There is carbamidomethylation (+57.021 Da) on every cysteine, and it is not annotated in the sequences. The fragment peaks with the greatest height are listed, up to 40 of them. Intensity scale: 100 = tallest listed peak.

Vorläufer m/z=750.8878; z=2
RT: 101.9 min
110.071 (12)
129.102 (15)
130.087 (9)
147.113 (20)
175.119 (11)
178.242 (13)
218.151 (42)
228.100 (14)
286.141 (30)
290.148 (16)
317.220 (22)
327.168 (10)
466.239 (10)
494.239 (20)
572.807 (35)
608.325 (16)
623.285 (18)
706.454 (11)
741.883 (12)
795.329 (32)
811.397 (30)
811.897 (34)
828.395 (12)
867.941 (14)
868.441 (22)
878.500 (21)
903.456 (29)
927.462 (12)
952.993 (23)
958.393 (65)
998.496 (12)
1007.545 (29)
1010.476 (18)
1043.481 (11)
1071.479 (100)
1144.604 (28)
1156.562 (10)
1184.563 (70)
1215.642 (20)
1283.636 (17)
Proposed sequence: (fo)-GTVAHEGDYLLVAK
How sure: probable, 85%
Other candidates: n/a
Modifications: formylation on the N-terminus
Mass error: -0.6 ppm
Matched intensity: 71%
Bonds covered: 10 of 13
Fragment assignments: y1 (147.11), y2 (218.15), y3 (317.22), y6 (706.45), y8 (878.50), y9 (1007.55), y10 (1144.60), y10++ (572.81), y11 (1215.64), y11++ (608.33), b3 (286.14), b5 (494.24), b6 (623.29), b8 (795.33), b9 (958.39), b10 (1071.48), b11 (1184.56), b12 (1283.64), y1-H2O (129.10), y1-NH3 (130.09), a5 (466.24), a10 (1043.48), a11 (1156.56), precursor-H2O++ (741.88), immonium H (110.07)

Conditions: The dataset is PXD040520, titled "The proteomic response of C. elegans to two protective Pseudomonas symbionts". Species of origin: Caenorhabditis elegans. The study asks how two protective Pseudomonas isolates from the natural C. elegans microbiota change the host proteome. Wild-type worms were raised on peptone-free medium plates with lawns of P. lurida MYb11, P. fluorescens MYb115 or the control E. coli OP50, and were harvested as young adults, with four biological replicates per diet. Experimental condition: material: whole body; genotype: wild type; treatment: Escherichia coli OP50 (control); time: 12 h post L4 (young adult); medium: peptone-free medium plates. The protein sample was treated with trypsin for digestion. Instrument: Orbitrap Fusion Lumos, HCD.